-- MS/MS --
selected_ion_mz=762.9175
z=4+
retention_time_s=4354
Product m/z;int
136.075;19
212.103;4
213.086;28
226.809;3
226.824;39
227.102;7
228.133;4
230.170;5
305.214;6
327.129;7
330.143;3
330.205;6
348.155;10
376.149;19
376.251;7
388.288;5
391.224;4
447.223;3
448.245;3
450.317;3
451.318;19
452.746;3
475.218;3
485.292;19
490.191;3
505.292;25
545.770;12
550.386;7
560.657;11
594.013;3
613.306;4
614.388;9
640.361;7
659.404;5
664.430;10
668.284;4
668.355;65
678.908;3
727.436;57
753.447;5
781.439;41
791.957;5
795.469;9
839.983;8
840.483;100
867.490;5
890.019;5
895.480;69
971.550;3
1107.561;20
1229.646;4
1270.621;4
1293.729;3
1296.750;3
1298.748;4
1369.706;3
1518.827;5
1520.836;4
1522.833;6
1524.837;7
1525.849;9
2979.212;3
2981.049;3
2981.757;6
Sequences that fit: {"(tmtpro)-AEYINPDYVPEPEK(tmtpro)MNVK(tmtpro)": 0.99}
PTMs: a TMTpro tag on the N-terminus, a TMTpro tag on K14 and a TMTpro tag on K18; Precursor error: -1.7 ppm; Species: Bdellovibrio bacteriovorus
Labelled peaks: 136.075 = immonium Y | 212.103 = internal NP | 213.086 = internal PD | 227.102 = internal PE | 228.133 = internal IN | 305.214 = cleaved tag | 327.129 = internal NPD | 376.149 = internal PDY | 376.251 = b(1) | 451.318 = y(1) | 475.218 = internal PDYV | 485.292 = y(7)^3 | 490.191 = internal NPDY | 505.292 = b(2) | 550.386 = y(2) | 560.657 = y(9)^3 | 614.388 = y(5)^2 | 640.361 = a(3) | 659.404 = internal PEK(tmtpro) | 664.430 = y(3) | 668.355 = b(3) | 678.908 = y(6)^2 | 727.436 = y(7)^2 | 753.447 = a(4) | 781.439 = b(4) | 791.957 = y(8)^2 | 795.469 = y(4) | 840.483 = y(9)^2 | 867.490 = a(5) | 890.019 = y(10)^2 | 895.480 = b(5) | 971.550 = y(11)^2 | 1107.561 = b(7) | 1270.621 = b(8)

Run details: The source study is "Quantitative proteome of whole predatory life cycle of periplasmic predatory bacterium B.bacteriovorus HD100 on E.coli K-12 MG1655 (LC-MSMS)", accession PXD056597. The sample was sourced from Bdellovibrio bacteriovorus HD100. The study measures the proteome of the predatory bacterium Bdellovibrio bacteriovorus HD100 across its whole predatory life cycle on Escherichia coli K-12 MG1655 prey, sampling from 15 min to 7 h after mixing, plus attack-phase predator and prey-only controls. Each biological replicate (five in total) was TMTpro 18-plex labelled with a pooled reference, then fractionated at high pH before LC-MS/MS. The sample: strain: HD100 and K-12 MG1655; material: cell pellet; genotype: wild type; medium: Ca/HEPES buffer. Proteolytic enzyme: trypsin. Mass spectrometer: Orbitrap Fusion Lumos.